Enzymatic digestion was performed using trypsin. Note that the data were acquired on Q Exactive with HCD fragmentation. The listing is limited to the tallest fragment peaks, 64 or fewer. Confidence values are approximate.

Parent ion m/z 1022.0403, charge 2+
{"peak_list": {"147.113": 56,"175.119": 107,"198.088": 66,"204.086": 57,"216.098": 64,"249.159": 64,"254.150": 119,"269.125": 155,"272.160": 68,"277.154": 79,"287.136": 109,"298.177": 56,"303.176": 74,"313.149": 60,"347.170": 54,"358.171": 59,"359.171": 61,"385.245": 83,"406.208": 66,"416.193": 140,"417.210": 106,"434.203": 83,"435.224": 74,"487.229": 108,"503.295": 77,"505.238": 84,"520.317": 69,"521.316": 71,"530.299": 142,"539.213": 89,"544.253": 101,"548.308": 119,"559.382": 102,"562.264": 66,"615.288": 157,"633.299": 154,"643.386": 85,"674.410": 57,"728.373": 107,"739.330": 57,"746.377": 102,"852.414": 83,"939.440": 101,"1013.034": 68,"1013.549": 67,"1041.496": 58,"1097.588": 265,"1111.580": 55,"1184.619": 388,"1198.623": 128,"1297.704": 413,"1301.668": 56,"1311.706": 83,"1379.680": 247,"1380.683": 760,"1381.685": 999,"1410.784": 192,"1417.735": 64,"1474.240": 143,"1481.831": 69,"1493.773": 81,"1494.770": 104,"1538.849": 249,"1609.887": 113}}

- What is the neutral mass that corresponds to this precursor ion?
  The calculation (m/z − 1.00728) × 2 returns 2042.066 Da.

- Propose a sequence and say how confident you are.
  GASAFAGAIISPYYDSLLVK
Probability: 99%
Next best: -

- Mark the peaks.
  1297.704 → y11
1184.619 → y10
1097.588 → y9
1538.849 → y14
1410.784 → y12
615.288 → b8-H2O
269.125 → b4-H2O
633.299 → b8
416.193 → b5-H2O
1609.887 → y15
287.136 → b4
487.229 → b6-H2O
728.373 → b9-H2O
746.377 → b9
559.382 → y5
544.253 → b7-H2O
539.213 → PYYD internal
505.238 → b6
434.203 → b5
385.245 → AIIS internal
1481.831 → y13
1013.034 → p-H2O^2
198.088 → b3-H2O
406.208 → a5
562.264 → b7
216.098 → b3
739.330 → PYYDSL internal
674.410 → y6
147.113 → y1
298.177 → ISP internal
347.170 → AFAG internal

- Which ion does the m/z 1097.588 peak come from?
  Peak m/z 1097.588 -> y9: the last 9 residues (PYYDSLLVK), charge 1+.

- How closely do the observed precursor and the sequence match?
  The m/z calculates to 1022.0435, so the error is -3.1 ppm.

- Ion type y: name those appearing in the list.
  y1, y5, y6, y9, y10, y11, y12, y13, y14 and y15.